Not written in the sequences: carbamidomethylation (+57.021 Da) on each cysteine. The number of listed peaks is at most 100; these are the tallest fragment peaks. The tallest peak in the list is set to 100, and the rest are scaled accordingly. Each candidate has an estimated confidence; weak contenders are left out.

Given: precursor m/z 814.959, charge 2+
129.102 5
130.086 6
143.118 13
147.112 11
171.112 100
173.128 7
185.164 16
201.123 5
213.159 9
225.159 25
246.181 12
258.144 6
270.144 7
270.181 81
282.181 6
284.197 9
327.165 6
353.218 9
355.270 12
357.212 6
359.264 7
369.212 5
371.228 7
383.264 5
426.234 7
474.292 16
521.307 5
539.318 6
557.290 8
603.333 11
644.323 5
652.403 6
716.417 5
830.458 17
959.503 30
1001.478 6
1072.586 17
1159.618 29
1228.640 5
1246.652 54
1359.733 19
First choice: VAVISSLENIEDIVK (prob. 99%)
PTMs: none
Matched intensity: 84%
Order taken from the database: V1-A2
Peak annotations:
m/z 147.112: y1
m/z 246.181: y2
m/z 359.264: y3
m/z 474.292: y4
m/z 603.333: y5
m/z 716.417: y6
m/z 830.458: y7
m/z 959.503: y8
m/z 1072.586: y9
m/z 1159.618: y10
m/z 1246.652: y11
m/z 1359.733: y12
m/z 171.112: b2
m/z 270.181: b3
m/z 383.264: b4
m/z 129.102: y1-H2O
m/z 130.086: y1-NH3
m/z 1228.640: y11-H2O
m/z 539.318: b6-H2O
m/z 652.403: b7-H2O
m/z 143.118: a2
m/z 355.270: a4
m/z 173.128: IS-CO internal
m/z 185.164: VI-CO internal
m/z 201.123: IS internal
m/z 213.159: VI internal
m/z 284.197: AVI internal
m/z 371.228: AVIS internal

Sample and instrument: Sample conditions: material: biological traces on historical clothing; extract: SDS-PAGE single band, trypsin digest. The proteins were cleaved with trypsin. Run on Orbitrap Astral.